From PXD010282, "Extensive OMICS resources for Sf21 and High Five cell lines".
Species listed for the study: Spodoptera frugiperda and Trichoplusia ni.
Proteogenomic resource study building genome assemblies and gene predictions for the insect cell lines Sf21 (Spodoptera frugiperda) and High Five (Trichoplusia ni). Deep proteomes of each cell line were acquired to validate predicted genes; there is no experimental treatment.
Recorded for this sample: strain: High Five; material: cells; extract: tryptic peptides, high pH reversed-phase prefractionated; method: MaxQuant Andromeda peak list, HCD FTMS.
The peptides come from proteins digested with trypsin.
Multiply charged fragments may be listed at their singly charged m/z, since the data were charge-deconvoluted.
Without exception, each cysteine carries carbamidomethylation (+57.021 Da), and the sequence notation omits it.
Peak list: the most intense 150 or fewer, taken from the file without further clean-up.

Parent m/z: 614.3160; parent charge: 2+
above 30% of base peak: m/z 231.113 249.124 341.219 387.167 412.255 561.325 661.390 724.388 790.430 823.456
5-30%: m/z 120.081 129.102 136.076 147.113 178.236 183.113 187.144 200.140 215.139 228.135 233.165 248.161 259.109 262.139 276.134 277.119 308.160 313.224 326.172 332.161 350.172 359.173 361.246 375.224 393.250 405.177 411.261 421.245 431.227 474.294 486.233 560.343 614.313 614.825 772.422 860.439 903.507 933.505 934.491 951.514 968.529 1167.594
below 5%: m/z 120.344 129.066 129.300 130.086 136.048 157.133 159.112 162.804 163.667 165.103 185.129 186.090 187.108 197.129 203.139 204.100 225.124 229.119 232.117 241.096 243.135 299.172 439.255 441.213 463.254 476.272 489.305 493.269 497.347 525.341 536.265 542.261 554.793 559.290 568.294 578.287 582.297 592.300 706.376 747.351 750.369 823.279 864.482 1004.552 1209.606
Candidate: EFQVYSVLDK
P(correct): 99%
Modified residues: none
Share of listed intensity explained: 57%
Bond coverage: 8 of 9
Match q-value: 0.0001
Observed mass: 1226.617 Da
Annotation:
ion	m/z
y1	147.113
y2	262.139
y3	375.224
y4	474.294
y5	561.325
y6	724.388
y7	823.456
y8	951.514
b2	277.119
b3	405.177
y1-H2O	129.102
y1-NH3	130.086
y6-H2O	706.376
y8-H2O	933.505
y8-NH3	934.491
b2-H2O	259.109
b3-H2O	387.167
b4-H2O	486.233
a2	249.124
precursor^2	614.313
internal SV-CO	159.112
internal SV	187.108
internal QV-CO	200.140
internal QV	228.135
internal LD	229.119
internal FQ	276.134
internal VYS-H2O	332.161
internal VYS	350.172
internal YSVL	463.254
immonium F	120.081
immonium Y	136.076